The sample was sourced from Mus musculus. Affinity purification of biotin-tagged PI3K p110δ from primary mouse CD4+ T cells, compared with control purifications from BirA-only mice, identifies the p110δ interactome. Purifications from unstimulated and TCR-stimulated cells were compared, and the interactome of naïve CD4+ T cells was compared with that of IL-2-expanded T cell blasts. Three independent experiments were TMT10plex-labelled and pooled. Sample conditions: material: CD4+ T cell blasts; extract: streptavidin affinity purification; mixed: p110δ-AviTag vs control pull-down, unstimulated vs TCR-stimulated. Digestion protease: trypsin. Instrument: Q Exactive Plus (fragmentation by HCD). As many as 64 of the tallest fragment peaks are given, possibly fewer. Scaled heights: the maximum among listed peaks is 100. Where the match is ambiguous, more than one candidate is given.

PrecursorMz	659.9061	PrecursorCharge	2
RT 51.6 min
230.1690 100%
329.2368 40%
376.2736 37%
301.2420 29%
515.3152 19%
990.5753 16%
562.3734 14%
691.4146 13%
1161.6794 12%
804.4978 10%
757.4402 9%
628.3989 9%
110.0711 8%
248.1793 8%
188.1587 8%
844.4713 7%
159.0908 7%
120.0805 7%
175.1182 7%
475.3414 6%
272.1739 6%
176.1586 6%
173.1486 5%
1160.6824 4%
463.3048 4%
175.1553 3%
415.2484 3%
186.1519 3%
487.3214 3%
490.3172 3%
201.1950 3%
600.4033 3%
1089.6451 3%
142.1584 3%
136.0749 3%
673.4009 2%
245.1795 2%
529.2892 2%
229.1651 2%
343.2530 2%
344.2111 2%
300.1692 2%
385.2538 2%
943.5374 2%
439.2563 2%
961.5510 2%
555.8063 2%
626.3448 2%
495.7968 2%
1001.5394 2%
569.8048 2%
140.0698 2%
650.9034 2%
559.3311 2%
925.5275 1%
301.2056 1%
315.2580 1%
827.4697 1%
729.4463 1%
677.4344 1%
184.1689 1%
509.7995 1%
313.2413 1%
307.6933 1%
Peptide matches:
1. (tmt)-VWIESVK(tmt) - secure, 99%
Mods: a TMT 6/10/11-plex tag on the N-terminus and a TMT 6/10/11-plex tag on K7; Formula: C57[13C]8H105N11[15N]2O15; Mass error: -6.5 ppm; Intensity explained: 72%; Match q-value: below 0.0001
Annotation: 159.0908 = W immonium | 230.1690 = whole tag | 272.1739 = WI-CO internal | 300.1692 = WI internal | 301.2420 = a1 | 329.2368 = b1 | 376.2736 = y1 | 475.3414 = y2 | 487.3214 = a2 | 495.7968 = y6^2 | 515.3152 = b2 | 562.3734 = y3 | 600.4033 = a3 | 628.3989 = b3 | 650.9034 = p-H2O^2 | 673.4009 = y4-H2O | 691.4146 = y4 | 729.4463 = a4 | 757.4402 = b4 | 804.4978 = y5 | 844.4713 = b5 | 925.5275 = b6-H2O | 943.5374 = b6 | 990.5753 = y6